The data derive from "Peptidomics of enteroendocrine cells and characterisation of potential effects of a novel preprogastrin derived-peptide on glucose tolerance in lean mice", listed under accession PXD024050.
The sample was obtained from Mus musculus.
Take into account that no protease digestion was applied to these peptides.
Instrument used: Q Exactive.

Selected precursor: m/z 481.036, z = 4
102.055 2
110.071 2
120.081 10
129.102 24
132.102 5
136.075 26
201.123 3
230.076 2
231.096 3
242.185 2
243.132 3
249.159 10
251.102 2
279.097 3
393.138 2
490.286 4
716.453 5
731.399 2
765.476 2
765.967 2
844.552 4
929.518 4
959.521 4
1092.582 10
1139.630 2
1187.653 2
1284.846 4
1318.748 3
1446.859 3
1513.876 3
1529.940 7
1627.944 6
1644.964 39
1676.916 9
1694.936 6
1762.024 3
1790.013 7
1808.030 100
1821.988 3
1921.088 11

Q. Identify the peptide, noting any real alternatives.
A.
- LYDNMKKALKLLKTEL 0.99

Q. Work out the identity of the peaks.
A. {"y1": 132.102, "y4": 490.286, "y6": 716.453, "y7": 844.552, "y11": 1284.846, "y13": 1529.940, "y13^2": 765.476, "y14": 1644.964, "y15": 1808.030, "b11": 1318.748, "b15": 1790.013, "y2-H2O": 243.132, "y14-NH3": 1627.944, "b10-H2O": 1187.653, "a2": 249.159, "a15": 1762.024, "int(DN)": 230.076, "int(TE)": 231.096, "int(LK)": 242.185, "int(YD-CO)": 251.102, "int(YD)": 279.097, "int(YDN)": 393.138, "immonium E": 102.055, "immonium Y": 136.075}